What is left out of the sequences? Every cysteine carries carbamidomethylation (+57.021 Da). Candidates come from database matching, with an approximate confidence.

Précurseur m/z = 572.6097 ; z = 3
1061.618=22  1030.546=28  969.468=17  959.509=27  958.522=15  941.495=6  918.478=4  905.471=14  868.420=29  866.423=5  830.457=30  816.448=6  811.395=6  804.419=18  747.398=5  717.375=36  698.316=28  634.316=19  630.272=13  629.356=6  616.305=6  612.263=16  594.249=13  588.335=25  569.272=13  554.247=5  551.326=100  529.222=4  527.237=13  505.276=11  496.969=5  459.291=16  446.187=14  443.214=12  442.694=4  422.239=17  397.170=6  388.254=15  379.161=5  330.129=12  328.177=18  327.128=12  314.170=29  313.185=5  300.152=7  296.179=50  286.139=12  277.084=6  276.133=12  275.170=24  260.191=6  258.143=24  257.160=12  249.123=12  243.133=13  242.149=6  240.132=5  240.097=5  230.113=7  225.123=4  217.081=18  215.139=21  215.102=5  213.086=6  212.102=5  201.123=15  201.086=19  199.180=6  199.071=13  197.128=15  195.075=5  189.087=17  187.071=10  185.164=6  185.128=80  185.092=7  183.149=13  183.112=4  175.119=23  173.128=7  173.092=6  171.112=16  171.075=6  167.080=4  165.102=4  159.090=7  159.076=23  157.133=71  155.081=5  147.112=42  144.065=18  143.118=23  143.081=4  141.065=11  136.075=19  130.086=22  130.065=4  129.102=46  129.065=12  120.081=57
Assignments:
ion	m/z
y1+	147.112
y2+	275.170
y3+	422.239
y4+	569.272
y5+	698.316
y6+	811.395
y7+	868.420
y8+	969.468
b2+	217.081
b4+	446.187
y1-H2O+	129.102
y1-NH3+	130.086
y2-H2O+	257.160
y2-NH3+	258.143
y4-CH4SO+	505.276
y5-CH4SO+	634.316
y6-CH4SO+	747.398
y7-CH4SO+	804.419
y8-CH4SO+	905.471
b2-H2O+	199.071
b3-H2O+	327.128
b5-H2O+	529.222
b6-H2O+	630.272
a2+	189.087
int GIE	300.152
immonium F	120.081
ID: DTQTTTVTGIEM(ox)FQK - 99%
Chemical formula: C72H118N18O28S
Error: -0.6 ppm
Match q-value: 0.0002
Source protein: Elongation factor Tu (tufA, G9FI86)
Protein's organism: Phaeocystis antarctica
Order not fixed by the main ion series: D1-T2, Q3-T4, T5-V7

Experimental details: The sample comes from Phaeocystis antarctica. The protein sample was treated with trypsin for digestion. The data come from Q Exactive.